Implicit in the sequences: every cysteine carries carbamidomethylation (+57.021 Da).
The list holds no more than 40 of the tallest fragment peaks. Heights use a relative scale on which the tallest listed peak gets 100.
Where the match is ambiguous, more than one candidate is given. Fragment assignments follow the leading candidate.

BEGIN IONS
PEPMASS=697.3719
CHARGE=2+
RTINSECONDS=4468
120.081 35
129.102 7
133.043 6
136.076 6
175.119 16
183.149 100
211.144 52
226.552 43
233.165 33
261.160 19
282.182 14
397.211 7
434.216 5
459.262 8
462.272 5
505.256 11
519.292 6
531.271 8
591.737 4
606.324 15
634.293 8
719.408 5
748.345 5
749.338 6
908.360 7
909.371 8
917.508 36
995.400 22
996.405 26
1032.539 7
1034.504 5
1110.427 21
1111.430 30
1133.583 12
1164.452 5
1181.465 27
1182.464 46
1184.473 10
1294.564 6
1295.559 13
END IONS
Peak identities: [(120.081, "imm F"), (129.102, "y(1)-H2O"), (233.165, "a(2)"), (261.160, "b(2)"), (459.262, "y(9)^2+"), (462.272, "y(4)"), (519.292, "y(5)"), (606.324, "y(6)"), (719.408, "y(7)"), (917.508, "y(9)"), (1032.539, "y(10)"), (1133.583, "y(11)")]
Plausible peptides:
1. IFTDPTISGPFAK (99%)
Modifications: none
Chemical formula: C66H100N14O19
Calculated monoisotopic mass: 1392.7289 Da
Matched intensity: 27%
Backbone bonds with an ion: 7 of 12
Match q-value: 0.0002
Organism: Fervidobacterium changbaicum
Stretches of unproven order: I1-F2, P5-T6, P10-K13

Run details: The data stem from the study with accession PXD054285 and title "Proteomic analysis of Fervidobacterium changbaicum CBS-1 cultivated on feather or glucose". Sample species: Fervidobacterium changbaicum. Experimental condition: strain: CBS-1; genome: CP026721. The sample was digested using trypsin. Mass spectrometer used: Orbitrap Exploris 480.